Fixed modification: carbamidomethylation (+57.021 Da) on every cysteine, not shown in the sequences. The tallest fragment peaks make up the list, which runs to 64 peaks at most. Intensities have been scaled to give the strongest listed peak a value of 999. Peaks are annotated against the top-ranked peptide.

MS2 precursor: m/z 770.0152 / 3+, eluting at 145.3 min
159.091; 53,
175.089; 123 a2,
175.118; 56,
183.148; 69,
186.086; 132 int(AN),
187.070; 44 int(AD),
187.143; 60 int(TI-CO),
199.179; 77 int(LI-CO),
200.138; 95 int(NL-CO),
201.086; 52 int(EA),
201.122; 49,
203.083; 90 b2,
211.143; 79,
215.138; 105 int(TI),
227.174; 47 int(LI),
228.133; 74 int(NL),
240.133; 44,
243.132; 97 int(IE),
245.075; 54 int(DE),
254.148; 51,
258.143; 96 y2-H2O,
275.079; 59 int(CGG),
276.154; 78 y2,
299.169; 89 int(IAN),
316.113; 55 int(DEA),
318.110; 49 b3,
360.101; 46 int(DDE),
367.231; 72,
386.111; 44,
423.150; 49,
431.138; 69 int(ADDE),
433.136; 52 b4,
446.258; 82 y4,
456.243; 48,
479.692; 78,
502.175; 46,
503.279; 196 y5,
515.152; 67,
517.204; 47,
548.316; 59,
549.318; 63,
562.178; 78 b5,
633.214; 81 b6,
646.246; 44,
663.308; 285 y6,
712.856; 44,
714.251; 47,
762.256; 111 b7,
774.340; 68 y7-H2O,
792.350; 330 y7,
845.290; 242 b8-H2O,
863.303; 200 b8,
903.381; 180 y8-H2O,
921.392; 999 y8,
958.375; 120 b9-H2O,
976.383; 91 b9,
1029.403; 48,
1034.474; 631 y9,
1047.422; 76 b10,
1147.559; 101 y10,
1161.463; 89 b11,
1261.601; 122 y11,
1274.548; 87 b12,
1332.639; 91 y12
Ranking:
1) MADDEAETIANLIEECGGLEK | 99%
Mass error: -0.4 ppm; Backbone bonds with an ion: 17 of 20; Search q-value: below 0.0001; Protein match: Importin subunit alpha (KPNA4, A0A671V1C9); Residues: 492-512; Precursor neutral mass: 2307.024 Da

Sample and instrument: This sample is of Sparus aurata origin. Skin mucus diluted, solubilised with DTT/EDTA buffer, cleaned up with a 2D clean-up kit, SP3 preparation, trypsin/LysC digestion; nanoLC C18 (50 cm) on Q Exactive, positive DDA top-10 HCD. Experimental condition: material: skin mucus; treatment: hypoxia. The peptides come from proteins digested with trypsin. The experiment used Q Exactive as its mass spectrometer.